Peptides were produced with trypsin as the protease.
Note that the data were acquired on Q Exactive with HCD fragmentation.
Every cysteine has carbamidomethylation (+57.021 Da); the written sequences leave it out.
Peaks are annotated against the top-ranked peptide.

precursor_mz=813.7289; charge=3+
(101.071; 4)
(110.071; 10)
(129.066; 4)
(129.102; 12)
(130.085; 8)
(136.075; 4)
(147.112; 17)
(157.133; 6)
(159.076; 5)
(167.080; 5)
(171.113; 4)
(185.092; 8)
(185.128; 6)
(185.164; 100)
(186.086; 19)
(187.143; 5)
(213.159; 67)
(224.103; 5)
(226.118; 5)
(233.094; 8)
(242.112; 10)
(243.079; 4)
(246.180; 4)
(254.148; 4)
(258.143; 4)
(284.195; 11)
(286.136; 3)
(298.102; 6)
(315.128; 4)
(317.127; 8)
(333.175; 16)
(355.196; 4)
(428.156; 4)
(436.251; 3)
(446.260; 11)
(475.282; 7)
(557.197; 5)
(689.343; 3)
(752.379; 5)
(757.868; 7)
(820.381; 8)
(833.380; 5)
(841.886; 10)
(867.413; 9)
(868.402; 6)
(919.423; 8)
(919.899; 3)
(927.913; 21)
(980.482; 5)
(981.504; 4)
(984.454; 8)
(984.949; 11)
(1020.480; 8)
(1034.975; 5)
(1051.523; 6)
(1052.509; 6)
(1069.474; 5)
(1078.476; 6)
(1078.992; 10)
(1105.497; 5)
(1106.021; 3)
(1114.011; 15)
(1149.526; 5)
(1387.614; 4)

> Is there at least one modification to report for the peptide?
No, none to report.

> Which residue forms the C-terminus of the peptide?
That is lysine (K).

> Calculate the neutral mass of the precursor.
First m/z − 1.00728, then × 3: 2438.165 Da.

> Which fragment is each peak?
y1 at 147.112; y3 at 333.175; y4 at 446.260; y6 at 689.343; y7 at 820.381; y15++ at 841.886; y17++ at 927.913; y18++ at 984.454; y19++ at 1034.975; y21++ at 1114.011; b2 at 213.159; b3 at 284.195; y1-H2O at 129.102; y1-NH3 at 130.085; y2-H2O at 258.143; y15-NH3++ at 833.380; y21-NH3++ at 1105.497; a2 at 185.164; internal-LA-CO at 157.133; internal-AS at 159.076; internal-LG at 171.113; internal-LA at 185.128; internal-LGD at 286.136; imm. H at 110.071; y18++ M+1 at 984.949

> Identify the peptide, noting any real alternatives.
VLASTLGDGHTTHETVMNELGEK
Probability: 99%

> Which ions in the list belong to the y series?
y1, y3, y4, y6, y7, y15, y17, y18, y19 and y21.